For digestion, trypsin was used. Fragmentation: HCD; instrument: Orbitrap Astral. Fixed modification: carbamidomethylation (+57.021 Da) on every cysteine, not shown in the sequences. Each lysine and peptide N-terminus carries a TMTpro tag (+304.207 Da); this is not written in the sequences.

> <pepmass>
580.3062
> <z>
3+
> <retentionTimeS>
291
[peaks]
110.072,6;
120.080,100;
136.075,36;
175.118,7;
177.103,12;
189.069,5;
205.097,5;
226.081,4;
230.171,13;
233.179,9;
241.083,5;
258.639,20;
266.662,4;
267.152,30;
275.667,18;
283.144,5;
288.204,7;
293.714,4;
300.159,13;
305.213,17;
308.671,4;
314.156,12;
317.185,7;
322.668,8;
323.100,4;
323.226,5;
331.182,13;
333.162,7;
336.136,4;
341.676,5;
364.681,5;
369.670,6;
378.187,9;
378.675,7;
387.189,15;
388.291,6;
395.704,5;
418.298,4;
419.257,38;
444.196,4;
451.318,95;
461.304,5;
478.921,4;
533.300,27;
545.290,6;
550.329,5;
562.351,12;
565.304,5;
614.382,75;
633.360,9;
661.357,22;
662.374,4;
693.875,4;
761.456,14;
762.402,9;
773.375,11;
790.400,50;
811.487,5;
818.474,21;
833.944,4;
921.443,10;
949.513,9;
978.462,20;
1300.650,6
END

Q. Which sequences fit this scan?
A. NNQEMGFYK
Probability: 0.99
Competing matches: none

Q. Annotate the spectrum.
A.
451.318  y1+
614.382  y2+
761.456  y3+
818.474  y4+
949.513  y5+
419.257  b1+
533.300  b2+
661.357  b3+
790.400  b4+
921.443  b5+
978.462  b6+
773.375  b4-NH3+
633.360  a3+
762.402  a4+
177.103  int GF-CO
189.069  int MG
205.097  int GF
336.136  int MGF
120.080  imm(F)
136.075  imm(Y)
305.213  whole tag

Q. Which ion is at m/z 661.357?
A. The signal at m/z 661.357 corresponds to b3+, namely the first 3 residues (NNQ), charge 1+.

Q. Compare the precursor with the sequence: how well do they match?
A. The theoretical value, m/z 580.3075, yields a relative error of -2.2 ppm.

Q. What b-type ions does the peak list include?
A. b1, b2, b3, b4, b5 and b6.

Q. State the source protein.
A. Spectrin beta chain, non-erythrocytic 1 (SPTBN1, Q01082), residues 2230 to 2238.